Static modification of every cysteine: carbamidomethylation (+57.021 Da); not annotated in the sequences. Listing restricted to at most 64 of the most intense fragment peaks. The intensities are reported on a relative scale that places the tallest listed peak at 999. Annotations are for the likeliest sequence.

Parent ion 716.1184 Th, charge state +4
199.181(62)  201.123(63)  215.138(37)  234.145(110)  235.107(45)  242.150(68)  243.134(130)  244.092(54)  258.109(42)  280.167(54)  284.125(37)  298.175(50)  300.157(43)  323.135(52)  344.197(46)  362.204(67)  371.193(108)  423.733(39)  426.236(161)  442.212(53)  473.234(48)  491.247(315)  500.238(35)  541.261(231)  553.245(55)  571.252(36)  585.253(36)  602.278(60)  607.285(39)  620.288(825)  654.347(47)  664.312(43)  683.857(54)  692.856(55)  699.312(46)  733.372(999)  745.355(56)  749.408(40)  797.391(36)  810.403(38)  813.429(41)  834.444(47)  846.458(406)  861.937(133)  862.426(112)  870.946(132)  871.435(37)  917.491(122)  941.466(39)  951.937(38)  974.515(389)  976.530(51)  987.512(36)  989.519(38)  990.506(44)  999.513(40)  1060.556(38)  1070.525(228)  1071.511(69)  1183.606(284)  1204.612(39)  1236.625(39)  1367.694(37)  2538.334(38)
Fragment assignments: 234.145 = y2 | 362.204 = y3 | 491.247 = y4 | 620.288 = y5 | 733.372 = y6 | 846.458 = y7 | 423.733 = y7²⁺ | 917.491 = y8 | 974.515 = y9 | 1236.625 = y11 | 692.856 = b12²⁺ | 749.408 = b13²⁺ | 813.429 = b14²⁺ | 870.946 = b15²⁺ | 344.197 = y3-H2O | 473.234 = y4-H2O | 602.278 = y5-H2O | 323.135 = b3-NH3 | 571.252 = b5-NH3 | 699.312 = b6-H2O | 941.466 = b8-NH3 | 1070.525 = b9-NH3 | 1183.606 = b10-NH3 | 1367.694 = b12-NH3 | 683.857 = b12-H2O²⁺ | 861.937 = b15-H2O²⁺ | 862.426 = b15-NH3²⁺ | 999.513 = b18-H2O²⁺ | 201.123 = internal SL | 215.138 = internal LE-CO | 242.150 = internal LQ | 243.134 = internal LE | 244.092 = internal QD | 258.109 = internal EQ | 280.167 = internal LPS-H2O | 298.175 = internal LPS | 426.236 = internal PSLQ | 500.238 = internal LEEQ | 541.261 = internal PSLQD
First choice: QPNFTEKLELPSLQDFGALLEEQSK (99%)
Modified residues: none
Precursor error: -1.7 ppm
Backbone bonds with an ion: 12 of 24
From protein: Pyruvate dehydrogenase E1 component (aceE, P0AFG9)
Order not shown by the fragments: Q1-S12, S24-K25

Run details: Species: Escherichia coli. Recorded for this sample: strain: K-12; material: cell pellet; medium: M9 minimal medium with glucose. Protease: trypsin. Acquisition details: instrument Q Exactive Plus, fragmentation HCD.